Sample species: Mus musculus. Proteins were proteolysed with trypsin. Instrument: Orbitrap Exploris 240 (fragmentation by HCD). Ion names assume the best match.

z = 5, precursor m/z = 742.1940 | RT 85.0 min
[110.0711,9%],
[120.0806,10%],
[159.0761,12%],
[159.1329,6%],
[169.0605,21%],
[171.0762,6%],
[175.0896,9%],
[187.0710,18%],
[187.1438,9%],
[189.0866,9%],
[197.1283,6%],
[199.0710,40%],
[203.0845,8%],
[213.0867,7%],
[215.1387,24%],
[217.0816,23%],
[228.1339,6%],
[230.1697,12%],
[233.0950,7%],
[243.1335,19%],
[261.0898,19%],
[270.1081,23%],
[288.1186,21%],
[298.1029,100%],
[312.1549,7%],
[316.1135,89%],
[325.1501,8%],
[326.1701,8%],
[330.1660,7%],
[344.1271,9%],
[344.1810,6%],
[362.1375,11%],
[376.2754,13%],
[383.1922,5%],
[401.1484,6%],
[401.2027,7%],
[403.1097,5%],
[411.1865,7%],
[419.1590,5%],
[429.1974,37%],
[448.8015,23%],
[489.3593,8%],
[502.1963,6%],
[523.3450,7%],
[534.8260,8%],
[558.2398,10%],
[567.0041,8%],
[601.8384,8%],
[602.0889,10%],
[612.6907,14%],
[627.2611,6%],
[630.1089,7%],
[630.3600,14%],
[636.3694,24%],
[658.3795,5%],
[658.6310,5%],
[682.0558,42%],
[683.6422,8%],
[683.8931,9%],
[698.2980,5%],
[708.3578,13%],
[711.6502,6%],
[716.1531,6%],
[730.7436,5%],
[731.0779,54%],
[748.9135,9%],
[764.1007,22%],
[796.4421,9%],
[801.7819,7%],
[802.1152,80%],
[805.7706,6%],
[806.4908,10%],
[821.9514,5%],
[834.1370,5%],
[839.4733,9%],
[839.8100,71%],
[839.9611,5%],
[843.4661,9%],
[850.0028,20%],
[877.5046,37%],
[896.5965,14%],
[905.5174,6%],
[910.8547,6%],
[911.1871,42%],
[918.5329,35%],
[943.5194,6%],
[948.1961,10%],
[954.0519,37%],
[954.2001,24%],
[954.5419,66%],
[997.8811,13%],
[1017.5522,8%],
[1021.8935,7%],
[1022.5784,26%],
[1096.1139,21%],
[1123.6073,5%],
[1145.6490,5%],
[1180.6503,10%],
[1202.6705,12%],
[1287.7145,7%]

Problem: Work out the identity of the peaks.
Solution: y1 +K[TMT6plex] = 376.2754, y3 +K[TMT6plex]Y = 896.5965, y3(2+) = 448.8015, y5(2+) +GD = 534.8260, y8(2+) +GK[TMT6plex]E = 806.4908, y9(2+) +S = 850.0028, y9(3+) = 567.0041, y10(2+) +H = 918.5329, y10(3+) = 612.6907, y11(2+) +A = 954.0519, y11(3+) = 636.3694, y12(2+) +H = 1022.5784, y12(3+) = 682.0558, y13(2+) +F = 1096.1139, y13(3+) = 731.0779, y14(2+) +V = 1145.6490, y14(3+) = 764.1007, y15(2+) +N = 1202.6705, y15(3+) = 802.1152, y16(3+) +I = 839.8100, y17(3+) +L = 877.5046, y18(3+) +T = 911.1871, y19(3+) +E = 954.2001, y20(3+) +M = 997.8811, b2 +[Acetyl]-GS = 187.0710, b3 +E = 316.1135, b4 +L = 429.1974, b5 +E = 558.2398, y6-NH3 = 1180.6503, b2-H2O = 169.0605, b3-H2O = 298.1029, b4-H2O = 411.1865, b6-H2O = 627.2611, b7-H2O = 698.2980, a2 = 159.0761, a3 = 288.1186, a4 = 401.2027, int AM-CO = 175.0896, int TL-CO = 187.1438, int SE-CO = 189.0866, int TL-H2O = 197.1283, int SE-H2O = 199.0710, int AM = 203.0845, int TL = 215.1387, int SE = 217.0816, int IN = 228.1339, int ME-CO = 233.0950, int EL = 243.1335, int ME = 261.0898, int SEL-H2O = 312.1549, int ETL-H2O = 326.1701, int SEL = 330.1660, int MET-H2O = 344.1271, int ETL = 344.1810, int MET = 362.1375, int ESAM = 419.1590, imm H = 110.0711, imm F = 120.0806, intact tag = 230.1697, y19(3+) M+1 = 954.5419

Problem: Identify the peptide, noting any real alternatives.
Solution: [Acetyl]-GSELESAMETLINVFHAHSGK[TMT6plex]EGDK[TMT6plex]YK[TMT6plex] [0.99]

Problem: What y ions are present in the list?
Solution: y1, y3, y5, y8, y9, y10, y11, y12, y13, y14, y15, y16, y17, y18, y19 and y20.

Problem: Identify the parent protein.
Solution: Protein S100 (S100a1, Q91V77), residues 2 to 28.